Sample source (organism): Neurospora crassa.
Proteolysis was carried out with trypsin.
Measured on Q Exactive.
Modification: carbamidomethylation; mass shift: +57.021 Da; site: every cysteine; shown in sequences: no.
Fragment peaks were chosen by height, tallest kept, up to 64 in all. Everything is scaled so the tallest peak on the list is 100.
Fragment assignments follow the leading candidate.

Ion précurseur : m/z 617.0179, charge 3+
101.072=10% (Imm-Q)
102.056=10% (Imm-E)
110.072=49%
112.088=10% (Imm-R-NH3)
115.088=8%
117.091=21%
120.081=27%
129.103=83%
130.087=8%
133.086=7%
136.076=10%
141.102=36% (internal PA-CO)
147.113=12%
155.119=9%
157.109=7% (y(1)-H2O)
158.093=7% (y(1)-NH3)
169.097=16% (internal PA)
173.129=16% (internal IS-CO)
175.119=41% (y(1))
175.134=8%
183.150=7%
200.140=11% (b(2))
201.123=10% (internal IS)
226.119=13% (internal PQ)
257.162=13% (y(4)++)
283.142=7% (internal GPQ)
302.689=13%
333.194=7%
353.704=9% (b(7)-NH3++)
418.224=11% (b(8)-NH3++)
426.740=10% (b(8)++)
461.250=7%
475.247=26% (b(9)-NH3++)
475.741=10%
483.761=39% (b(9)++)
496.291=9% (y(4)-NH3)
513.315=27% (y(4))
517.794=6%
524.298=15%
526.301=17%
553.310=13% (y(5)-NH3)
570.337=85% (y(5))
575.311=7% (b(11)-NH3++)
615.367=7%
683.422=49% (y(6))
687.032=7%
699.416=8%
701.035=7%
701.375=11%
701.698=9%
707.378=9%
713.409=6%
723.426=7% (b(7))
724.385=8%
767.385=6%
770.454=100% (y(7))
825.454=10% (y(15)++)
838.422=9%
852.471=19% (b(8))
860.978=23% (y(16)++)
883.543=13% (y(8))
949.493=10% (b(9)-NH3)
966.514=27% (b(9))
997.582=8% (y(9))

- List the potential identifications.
  KAARPAQENISLGPQIR - confident

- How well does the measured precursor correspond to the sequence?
  Theoretical m/z = 617.0183, thus error = -0.6 ppm.